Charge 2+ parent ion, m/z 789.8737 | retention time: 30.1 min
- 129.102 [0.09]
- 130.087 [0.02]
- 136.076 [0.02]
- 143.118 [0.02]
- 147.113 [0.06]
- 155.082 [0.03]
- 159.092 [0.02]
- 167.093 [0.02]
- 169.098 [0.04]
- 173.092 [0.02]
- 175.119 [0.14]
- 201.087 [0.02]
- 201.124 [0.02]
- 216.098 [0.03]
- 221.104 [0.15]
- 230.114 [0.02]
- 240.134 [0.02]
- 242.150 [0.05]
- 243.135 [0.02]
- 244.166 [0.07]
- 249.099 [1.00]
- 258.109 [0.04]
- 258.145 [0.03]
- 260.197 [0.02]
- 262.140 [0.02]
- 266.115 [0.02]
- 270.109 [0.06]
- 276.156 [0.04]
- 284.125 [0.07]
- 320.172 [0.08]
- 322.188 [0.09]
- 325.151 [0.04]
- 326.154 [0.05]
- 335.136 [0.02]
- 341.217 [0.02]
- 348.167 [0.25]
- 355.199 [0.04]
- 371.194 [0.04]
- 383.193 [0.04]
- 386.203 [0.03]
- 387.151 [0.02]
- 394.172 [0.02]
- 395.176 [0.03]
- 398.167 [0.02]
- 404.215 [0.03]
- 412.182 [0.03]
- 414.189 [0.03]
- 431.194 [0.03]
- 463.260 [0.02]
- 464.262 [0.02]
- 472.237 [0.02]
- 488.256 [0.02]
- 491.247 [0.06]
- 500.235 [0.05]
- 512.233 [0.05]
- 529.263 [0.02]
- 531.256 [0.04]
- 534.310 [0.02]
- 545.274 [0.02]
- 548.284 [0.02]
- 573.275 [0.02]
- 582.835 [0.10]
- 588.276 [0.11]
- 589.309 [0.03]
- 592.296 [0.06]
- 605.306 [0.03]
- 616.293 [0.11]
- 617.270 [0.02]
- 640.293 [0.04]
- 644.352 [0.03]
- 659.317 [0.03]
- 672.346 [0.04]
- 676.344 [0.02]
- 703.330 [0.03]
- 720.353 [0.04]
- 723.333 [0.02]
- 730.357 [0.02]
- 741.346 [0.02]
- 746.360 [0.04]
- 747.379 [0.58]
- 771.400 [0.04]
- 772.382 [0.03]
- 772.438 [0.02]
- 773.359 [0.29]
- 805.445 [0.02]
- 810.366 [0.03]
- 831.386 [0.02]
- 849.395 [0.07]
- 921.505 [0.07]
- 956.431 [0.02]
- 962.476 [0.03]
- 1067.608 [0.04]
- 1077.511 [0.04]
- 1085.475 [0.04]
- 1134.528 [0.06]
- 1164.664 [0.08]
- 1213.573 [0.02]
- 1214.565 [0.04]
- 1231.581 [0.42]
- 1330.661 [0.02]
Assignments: 147.113 y1; 276.156 y2; 404.215 y3; 491.247 y4; 592.296 y5; 720.353 y6; 849.395 y7; 962.476 y8; 1077.511 y9; 1134.528 y10; 1231.581 y11; 616.293 y11(2+); 1330.661 y12; 249.099 b2; 348.167 b3; 617.270 b6; 730.357 b7; 588.276 b11(2+); 129.102 y1-H2O; 130.087 y1-NH3; 258.145 y2-H2O; 386.203 y3-H2O; 703.330 y6-NH3; 831.386 y7-H2O; 1213.573 y11-H2O; 1214.565 y11-NH3; 221.104 a2; 320.172 a3; 155.082 internal-PG; 216.098 internal-SQ; 230.114 internal-QT; 243.135 internal-IE; 258.109 internal-EQ; 270.109 internal-PGD; 371.194 internal-IEQ; 383.193 internal-PGDI; 512.233 internal-PGDIE; 640.293 internal-PGDIEQ
Best match: (pyro)-QHVPGDIEQTSQEK - very high
Formula: C66H103N19O26 | Mass error: +0.4 ppm | Share of listed intensity explained: 53% | Bonds covered: 12 of 13 | Species: Homo sapiens | Measured neutral mass: 1577.733 Da

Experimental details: Source species: Homo sapiens. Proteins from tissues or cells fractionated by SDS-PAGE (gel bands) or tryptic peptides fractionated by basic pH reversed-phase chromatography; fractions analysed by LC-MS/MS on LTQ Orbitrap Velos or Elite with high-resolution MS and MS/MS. Conditions of this sample: clinical group: histologically normal; time: adult; material: CD4+ T cells; extract: basic reversed-phase peptide fractionation; method: basic reversed-phase fractionation, LTQ Orbitrap Elite; fraction: 08. Fragmentation was carried out by HCD.